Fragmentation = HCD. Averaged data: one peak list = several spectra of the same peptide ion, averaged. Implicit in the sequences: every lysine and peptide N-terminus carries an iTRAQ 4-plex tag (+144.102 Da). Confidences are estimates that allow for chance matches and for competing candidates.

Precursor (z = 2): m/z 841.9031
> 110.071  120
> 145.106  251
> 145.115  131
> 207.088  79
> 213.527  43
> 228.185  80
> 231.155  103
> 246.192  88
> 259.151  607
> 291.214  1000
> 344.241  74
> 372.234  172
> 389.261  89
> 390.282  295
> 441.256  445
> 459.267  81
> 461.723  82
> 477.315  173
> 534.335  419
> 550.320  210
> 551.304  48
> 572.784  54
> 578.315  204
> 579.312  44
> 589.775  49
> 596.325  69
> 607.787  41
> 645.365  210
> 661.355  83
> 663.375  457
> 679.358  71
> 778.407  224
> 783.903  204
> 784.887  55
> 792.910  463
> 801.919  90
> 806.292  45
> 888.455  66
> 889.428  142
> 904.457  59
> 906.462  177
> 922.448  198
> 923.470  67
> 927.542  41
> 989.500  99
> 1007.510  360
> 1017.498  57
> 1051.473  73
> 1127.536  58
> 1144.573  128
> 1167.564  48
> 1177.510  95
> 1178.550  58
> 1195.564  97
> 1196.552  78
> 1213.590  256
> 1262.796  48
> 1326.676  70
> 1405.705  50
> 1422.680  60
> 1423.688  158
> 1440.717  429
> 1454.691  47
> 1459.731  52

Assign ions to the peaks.
291.214 (y1), 390.282 (y2), 477.315 (y3), 534.335 (y4), 663.375 (y5), 778.407 (y6), 906.462 (y7), 1007.510 (y8), 1144.573 (y9), 572.784 (y9^2), 259.151 (b1), 372.234 (b2), 645.365 (y5-18), 888.455 (y7-18), 889.428 (y7-17), 989.500 (y8-18), 1127.536 (y9-17), 1213.590 (y10-98), 1326.676 (y11-98), 441.256 (b3-98), 578.315 (b4-98), 679.358 (b5-98), 922.448 (b7-98), 461.723 (b7-98^2), 231.155 (a1), 344.241 (a2), 792.910 (precursor-98^2), 110.071 (immonium H), 145.106 (cleaved tag), 579.312 (b4-98 iso1)

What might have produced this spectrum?
NLS[Phospho]HTQDEGSVK (90%); or NLSHT[Phospho]QDEGSVK (10%)
These differ only in where the modification sits.